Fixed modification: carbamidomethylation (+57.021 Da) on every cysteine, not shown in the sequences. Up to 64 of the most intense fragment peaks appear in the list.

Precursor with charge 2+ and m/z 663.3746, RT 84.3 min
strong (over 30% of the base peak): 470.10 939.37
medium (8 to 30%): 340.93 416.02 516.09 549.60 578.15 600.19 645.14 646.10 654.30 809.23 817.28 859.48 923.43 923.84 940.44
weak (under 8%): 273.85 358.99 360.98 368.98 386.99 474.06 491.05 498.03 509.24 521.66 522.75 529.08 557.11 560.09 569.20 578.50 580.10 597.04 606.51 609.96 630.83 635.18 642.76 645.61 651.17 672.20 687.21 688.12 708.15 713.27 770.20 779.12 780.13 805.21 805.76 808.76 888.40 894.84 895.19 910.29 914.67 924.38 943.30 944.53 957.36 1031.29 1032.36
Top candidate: ESGLPEIALGLAR
Confidence: almost certain, 99%
Also possible: none
Elemental formula: C58H100N16O19
Theoretical neutral mass: 1324.7351 Da
Precursor error: -0.3 ppm
Explained intensity: 42%
Cleavages seen: 6 of 12
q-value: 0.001
Order taken from the database: E1-G3, P5-E6, G10-R13
Fragment ions: 273.85 -> b3 | 368.98 -> b4-H2O | 386.99 -> b4 | 416.02 -> y4 | 470.10 -> y9++ | 529.08 -> y5 | 600.19 -> y6 | 654.30 -> parent-H2O++ | 708.15 -> b7-H2O | 713.27 -> y7 | 910.29 -> b9 | 939.37 -> y9 | 940.44 -> y9 M+1

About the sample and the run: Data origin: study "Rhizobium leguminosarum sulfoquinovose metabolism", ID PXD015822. Derived from Rhizobium cf. leguminosarum. Sample conditions: material: whole cell lysate; treatment: sulfoquinovose. Proteins were digested with trypsin. Instrument used: LTQ Orbitrap Elite. Fragmentation used: CID. The fragment scans are low resolution (about ±0.5 m/z).